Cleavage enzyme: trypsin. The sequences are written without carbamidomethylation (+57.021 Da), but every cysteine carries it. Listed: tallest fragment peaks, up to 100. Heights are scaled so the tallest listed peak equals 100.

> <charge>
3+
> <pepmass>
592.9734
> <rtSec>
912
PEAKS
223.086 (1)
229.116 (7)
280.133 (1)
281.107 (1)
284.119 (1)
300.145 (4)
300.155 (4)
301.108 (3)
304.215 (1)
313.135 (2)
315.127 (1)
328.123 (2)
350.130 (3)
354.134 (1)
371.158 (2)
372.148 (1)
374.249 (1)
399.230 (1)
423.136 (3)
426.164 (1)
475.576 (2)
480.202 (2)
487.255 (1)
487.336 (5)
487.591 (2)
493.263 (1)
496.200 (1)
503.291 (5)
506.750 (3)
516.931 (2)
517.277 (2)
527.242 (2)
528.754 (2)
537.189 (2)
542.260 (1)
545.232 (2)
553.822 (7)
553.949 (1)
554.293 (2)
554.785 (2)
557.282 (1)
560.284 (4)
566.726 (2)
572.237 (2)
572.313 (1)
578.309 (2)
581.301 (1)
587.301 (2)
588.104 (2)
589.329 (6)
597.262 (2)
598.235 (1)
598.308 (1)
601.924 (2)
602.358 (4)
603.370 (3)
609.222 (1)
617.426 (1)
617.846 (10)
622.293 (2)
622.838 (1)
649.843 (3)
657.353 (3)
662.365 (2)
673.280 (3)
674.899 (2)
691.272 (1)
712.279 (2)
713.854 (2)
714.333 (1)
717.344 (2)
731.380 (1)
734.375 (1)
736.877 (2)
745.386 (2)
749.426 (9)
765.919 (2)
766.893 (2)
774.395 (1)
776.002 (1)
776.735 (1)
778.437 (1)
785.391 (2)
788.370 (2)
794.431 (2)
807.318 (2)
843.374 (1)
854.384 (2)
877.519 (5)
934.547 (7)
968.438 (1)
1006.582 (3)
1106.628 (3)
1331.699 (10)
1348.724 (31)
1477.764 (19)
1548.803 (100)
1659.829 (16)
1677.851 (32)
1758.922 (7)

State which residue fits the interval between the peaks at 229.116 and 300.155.
The gap amounts to 71.039; the matching residue is alanine (A) at residue mass 71.037.

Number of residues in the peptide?
17 residues in total.

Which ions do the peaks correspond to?
y15+ = 1548.803, y16+ = 1677.851, y13+ = 1348.724, y14+ = 1477.764, y16-H2O+ = 1659.829, y12++ = 617.846, y13-NH3+ = 1331.699, y6+ = 749.426, b2+ = 229.116, y8+ = 934.547, y10++ = 553.822, y11++ = 589.329, y7+ = 877.519, y9++ = 503.291, y4+ = 487.336, b3+ = 300.155, y5+ = 602.358, y10+ = 1106.628, p-NH3+++ = 587.301, y14+++ = 493.263, AEN internal = 315.127, y3+ = 374.249, b9+ = 843.374, AENG internal = 372.148

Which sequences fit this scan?
VEAENGATAGKFDLAKR (very strong)